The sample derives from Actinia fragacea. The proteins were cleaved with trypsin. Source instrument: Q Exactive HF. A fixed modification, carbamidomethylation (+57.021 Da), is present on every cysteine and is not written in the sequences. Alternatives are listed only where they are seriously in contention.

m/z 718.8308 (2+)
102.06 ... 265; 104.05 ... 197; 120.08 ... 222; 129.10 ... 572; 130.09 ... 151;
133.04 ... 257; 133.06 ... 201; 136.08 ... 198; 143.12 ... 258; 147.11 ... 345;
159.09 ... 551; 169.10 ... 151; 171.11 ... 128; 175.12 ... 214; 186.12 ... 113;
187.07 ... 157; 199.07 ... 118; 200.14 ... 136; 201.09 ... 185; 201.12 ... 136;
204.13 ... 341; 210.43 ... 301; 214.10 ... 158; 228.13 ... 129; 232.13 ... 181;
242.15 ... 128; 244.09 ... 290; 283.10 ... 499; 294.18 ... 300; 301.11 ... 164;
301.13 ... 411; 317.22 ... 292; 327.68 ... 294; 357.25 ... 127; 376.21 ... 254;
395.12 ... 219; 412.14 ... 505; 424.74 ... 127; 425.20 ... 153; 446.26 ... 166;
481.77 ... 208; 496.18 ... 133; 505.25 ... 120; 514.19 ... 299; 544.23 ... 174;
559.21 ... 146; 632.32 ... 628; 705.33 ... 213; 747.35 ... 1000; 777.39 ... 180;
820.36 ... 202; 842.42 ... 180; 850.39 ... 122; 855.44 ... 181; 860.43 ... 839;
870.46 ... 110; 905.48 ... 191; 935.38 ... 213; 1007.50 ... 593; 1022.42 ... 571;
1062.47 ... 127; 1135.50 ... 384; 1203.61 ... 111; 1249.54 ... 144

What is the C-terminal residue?
K, that is, lysine.

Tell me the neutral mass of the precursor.
The neutral mass is 1435.647 Da, from (m/z − 1.00728) × 2.

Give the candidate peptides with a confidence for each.
EGNEFIDGEELGK
Est. probability: 0.99

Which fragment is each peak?
747.35 y7+; 860.43 y8+; 632.32 y6+; 1007.50 y9+; 129.10 y1-H2O+; 412.14 b4-H2O+; 283.10 b3-H2O+; 147.11 y1+; 204.13 y2+; 317.22 y3+; 102.06 a1+; 120.08 imm. F; 842.42 y8-H2O+; 446.26 y4+; 301.11 b3+; 187.07 b2+; 130.09 y1-NH3+; 559.21 b5-H2O+; 186.12 y2-H2O+

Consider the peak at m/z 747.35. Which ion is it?
The signal at m/z 747.35 corresponds to y7+, namely the last 7 residues (DGEELGK), charge 1+.